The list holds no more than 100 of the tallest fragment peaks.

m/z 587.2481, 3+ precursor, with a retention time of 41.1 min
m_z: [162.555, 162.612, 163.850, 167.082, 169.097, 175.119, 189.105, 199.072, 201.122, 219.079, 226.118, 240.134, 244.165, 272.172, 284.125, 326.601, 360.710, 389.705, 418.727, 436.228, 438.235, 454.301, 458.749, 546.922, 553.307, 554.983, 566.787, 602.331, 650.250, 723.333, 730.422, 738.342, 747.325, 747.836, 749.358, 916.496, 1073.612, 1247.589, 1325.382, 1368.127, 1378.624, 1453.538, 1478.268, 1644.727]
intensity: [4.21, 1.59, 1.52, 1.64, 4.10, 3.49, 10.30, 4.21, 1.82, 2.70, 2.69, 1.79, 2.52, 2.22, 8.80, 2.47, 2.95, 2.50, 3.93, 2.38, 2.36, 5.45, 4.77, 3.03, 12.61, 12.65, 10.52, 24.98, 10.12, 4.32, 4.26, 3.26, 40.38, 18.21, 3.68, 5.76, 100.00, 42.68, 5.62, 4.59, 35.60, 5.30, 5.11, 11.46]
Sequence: S[Phospho]VDMDSEGEKPQMVK (0.99)
Formula: C68H115N18O30PS2
Monoisotopic mass: 1758.7206 Da
Precursor mass error: +1.1 ppm
Bond coverage: 7 of 14
Source protein: Osteoclast-stimulating factor 1 (LOC113066177, A0A6P6MAY2)
Residues whose order the peaks leave open: S1-V2, S6-E7, G8-E9, P11-K15
Marked peaks: 1247.589 -> y11 | 747.325 -> y13^2+ | 1378.624 -> y12 | 602.331 -> y5 | 566.787 -> y10^2+ | 284.125 -> b3-98 | 916.496 -> y8 | 458.749 -> y8^2+ | 730.422 -> y6 | 169.097 -> b2-98 | 226.118 -> internal-PQ

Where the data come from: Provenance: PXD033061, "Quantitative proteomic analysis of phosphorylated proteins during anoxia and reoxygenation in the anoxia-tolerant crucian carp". Origin (species): Carassius carassius. Recorded for this sample: material: brain; extract: phosphopeptides (TiO2 enrichment). The sample was digested using trypsin. Data acquired on Q Exactive.